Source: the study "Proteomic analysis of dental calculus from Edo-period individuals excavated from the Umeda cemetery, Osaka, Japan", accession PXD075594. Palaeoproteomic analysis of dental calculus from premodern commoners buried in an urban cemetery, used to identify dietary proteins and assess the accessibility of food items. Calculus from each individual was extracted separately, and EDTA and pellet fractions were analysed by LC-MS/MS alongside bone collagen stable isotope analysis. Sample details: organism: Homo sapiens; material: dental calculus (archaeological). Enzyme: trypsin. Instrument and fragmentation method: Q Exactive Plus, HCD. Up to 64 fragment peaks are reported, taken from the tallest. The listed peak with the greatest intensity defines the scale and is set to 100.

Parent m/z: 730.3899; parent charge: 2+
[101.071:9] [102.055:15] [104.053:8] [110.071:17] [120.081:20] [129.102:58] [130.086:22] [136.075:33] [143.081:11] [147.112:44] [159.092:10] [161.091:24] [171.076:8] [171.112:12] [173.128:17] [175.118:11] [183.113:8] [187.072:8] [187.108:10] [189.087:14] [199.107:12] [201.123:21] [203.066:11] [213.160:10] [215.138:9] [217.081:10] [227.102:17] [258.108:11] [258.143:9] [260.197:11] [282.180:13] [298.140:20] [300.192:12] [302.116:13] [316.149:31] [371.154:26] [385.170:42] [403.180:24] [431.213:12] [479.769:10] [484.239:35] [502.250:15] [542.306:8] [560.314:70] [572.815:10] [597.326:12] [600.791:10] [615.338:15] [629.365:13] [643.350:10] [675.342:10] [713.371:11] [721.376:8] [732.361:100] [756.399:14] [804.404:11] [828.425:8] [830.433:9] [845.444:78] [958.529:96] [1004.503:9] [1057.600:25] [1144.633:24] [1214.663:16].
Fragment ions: 147.11 is y1, 560.31 is y4, 675.34 is y5, 732.36 is y6, 845.44 is y7, 958.53 is y8, 479.77 is y8²⁺, 1057.60 is y9, 1144.63 is y10, 572.82 is y10²⁺, 629.37 is y11²⁺, 203.07 is b2, 316.15 is b3, 403.18 is b4, 502.25 is b5, 615.34 is b6, 129.10 is y1-H2O, 130.09 is y1-NH3, 258.14 is y2-H2O, 542.31 is y4-H2O, 828.43 is y7-NH3, 298.14 is b3-H2O, 385.17 is b4-H2O, 484.24 is b5-H2O, 597.33 is b6-H2O, 721.38 is prec-H2O²⁺, 171.11 is int. LG, 173.13 is int. LS-CO, 183.11 is int. LS-H2O, 187.11 is int. SV, 201.12 is int. LS, 213.16 is int. VL, 282.18 is int. LSV-H2O, 300.19 is int. LSV, 101.07 is immonium Q, 102.06 is immonium E
Peptide: SDLSVLLGDQREK (99%)
PTMs: none
Elemental formula: C61H106N18O23
Calculated mass: 1458.7678 Da
Bond coverage: 9 of 12
Observed mass: 1458.765 Da
Residues whose order the peaks leave open: S1-D2, Q10-E12